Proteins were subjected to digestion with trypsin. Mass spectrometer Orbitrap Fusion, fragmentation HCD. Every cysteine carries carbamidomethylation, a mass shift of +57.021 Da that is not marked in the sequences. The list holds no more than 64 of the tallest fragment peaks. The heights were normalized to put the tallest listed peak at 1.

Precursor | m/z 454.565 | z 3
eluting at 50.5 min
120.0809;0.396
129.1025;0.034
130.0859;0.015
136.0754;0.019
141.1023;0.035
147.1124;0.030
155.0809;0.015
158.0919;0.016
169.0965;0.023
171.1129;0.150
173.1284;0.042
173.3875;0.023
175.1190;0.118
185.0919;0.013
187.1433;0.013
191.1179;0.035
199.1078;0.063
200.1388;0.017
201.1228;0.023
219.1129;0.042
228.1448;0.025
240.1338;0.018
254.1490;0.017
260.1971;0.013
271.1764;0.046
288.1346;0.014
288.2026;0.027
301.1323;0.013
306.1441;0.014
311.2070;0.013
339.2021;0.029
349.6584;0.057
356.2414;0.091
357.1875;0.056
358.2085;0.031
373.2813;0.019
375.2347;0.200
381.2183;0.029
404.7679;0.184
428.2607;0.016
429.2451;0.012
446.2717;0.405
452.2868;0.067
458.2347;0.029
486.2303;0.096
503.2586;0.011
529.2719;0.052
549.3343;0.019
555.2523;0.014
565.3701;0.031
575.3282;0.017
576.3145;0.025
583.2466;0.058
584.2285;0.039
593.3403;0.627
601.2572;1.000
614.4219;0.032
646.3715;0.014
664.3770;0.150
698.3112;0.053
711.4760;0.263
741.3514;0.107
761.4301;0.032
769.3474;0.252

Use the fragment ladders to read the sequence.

Precursor at m/z 454.565 and 3+, hence neutral mass 1360.673 Da.

y series, C-terminal end first, starting from the mass of water plus a proton (19.018):
y1 175.1190: +156.1012 = R
y2 288.2026: +113.0836 = L/I
y3 375.2347: +87.0321 = S
y4 446.2717: +71.0370 = A
y5 593.3403: +147.0686 = F
y6 664.3770: +71.0367 = A
y7 761.4301: +97.0531 = P
End of the y ladder to MH+: 600.25 = a gap, not read here

From the N-terminus, the b series, with one proton (1.007) as its origin:
b2 228.1448: +227.1375 = a gap consistent with A + R, or L/I + N, or Q + V
b3 357.1875: +129.0427 = E
b4 486.2303: +129.0428 = E
b5 601.2572: +115.0269 = D
b6 698.3112: +97.0540 = P
b7 769.3474: +71.0362 = A

What the steps support is [227.1375 Da]EEDPAFASLR; they leave the rest open. L = Leu or Ile.

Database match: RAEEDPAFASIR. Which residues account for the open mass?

227.1375 = RA (calculated 227.138)
The whole peptide comes to 1360.674 Da, against 1360.673 measured.

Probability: 0.99
Fragment annotation: 601.2572 = b_5; 593.3403 = y_5; 446.2717 = y_4; 120.0809 = imm. F; 769.3474 = b_7; 375.2347 = y_3; 664.3770 = y_6; 175.1190 = y_1; 741.3514 = a_7; 486.2303 = b_4; 583.2466 = b_5-H2O; 349.6584 = b_6^2+; 357.1875 = b_3; 698.3112 = b_6; 271.1764 = y_2-NH3; 173.1284 = internal SI-CO; 219.1129 = internal AF; 584.2285 = b_5-NH3; 141.1023 = internal PA-CO; 191.1179 = internal AF-CO; 761.4301 = y_7; 358.2085 = y_3-NH3; 458.2347 = a_4; 381.2183 = y_7^2+; 288.2026 = y_2; 576.3145 = y_5-NH3; 228.1448 = b_2; 169.0965 = internal PA; 201.1228 = internal SI; 575.3282 = y_5-H2O; 428.2607 = y_4-H2O; 158.0919 = y_1-NH3; 646.3715 = y_6-H2O; 288.1346 = internal FAS-H2O; 306.1441 = internal FAS; 301.1323 = b_5^2+; 429.2451 = y_4-NH3; 503.2586 = y_9^2+